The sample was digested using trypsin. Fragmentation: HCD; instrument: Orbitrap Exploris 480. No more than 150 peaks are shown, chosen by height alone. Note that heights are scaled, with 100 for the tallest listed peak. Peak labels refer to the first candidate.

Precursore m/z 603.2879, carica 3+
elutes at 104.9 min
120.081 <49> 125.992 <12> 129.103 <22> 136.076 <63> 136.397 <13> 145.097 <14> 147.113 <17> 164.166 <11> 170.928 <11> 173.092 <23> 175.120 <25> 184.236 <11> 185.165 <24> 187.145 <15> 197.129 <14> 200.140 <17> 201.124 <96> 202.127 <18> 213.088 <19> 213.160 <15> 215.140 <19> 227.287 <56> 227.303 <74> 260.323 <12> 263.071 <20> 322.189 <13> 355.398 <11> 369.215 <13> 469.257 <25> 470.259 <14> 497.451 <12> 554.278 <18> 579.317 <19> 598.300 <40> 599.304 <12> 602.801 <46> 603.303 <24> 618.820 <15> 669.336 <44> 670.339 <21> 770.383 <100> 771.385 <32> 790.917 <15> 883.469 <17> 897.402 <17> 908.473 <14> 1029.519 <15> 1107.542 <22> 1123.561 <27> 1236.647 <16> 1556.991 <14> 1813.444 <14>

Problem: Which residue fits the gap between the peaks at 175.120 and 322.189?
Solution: The spacing of 147.069 matches phenylalanine (F), whose residue mass is 147.068.

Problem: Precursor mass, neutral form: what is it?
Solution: A neutral mass of 1806.842 Da follows from (m/z − 1.00728) × 3.

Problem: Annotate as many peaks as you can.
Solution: 120.081 -> imm. F | 136.076 -> imm. Y | 175.120 -> y(1)+ | 185.165 -> a(2)+ | 213.160 -> b(2)+ | 322.189 -> y(2)+ | 469.257 -> y(3)+ | 470.259 -> y(3)+ isotope | 598.300 -> y(4)+ | 599.304 -> y(4)+ isotope | 669.336 -> y(5)+ | 670.339 -> y(5)+ isotope | 770.383 -> y(6)+ | 771.385 -> y(6)+ isotope | 883.469 -> y(7)+

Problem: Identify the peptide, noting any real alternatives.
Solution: LVDM[+15.9949]ESAYLTAEFFR
Probability correct: 0.99